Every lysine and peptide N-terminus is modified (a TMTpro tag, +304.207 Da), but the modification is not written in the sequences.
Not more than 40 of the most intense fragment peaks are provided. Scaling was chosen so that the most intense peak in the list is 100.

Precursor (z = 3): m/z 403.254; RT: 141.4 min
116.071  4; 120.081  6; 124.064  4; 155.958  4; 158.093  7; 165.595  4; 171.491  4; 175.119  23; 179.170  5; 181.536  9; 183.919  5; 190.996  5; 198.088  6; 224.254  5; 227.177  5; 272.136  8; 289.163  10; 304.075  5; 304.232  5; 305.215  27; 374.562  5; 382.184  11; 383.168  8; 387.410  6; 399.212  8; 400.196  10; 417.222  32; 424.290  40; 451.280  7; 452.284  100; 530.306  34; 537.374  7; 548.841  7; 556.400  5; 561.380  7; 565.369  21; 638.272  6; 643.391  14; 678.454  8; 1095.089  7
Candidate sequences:
1. FILIQNR	almost certain, 99%
Modifications: only the fixed ones; Monoisotopic mass: 1206.7409 Da; Matched intensity: 73%; Bonds covered: 6 of 6; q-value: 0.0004; From protein: AP-2 complex subunit sigma (Ap2s1, P62743); Protein positions: 4-10; Species: Mus musculus; Measured neutral mass: 1206.740 Da; Order not shown by the fragments: none
Peak identities:
imm(F): 120.08
y1-NH3: 158.09
y1: 175.12
internal IL: 227.18
y2-NH3: 272.14
y2: 289.16
whole tag: 305.22
y3-H2O: 399.21
y3-NH3: 400.20
y3: 417.22
a1: 424.29
b1: 452.28
y4: 530.31
a2: 537.37
b2: 565.37
y5: 643.39
b3: 678.45

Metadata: Sample from Mus musculus. Experimental condition: strain: Ts65Dn x B6C3F1 offspring; material: cerebral cortex synaptic fraction; extract: Triton-insoluble synaptic fraction. Cleaved with trypsin. For these measurements the instrument was Orbitrap Fusion.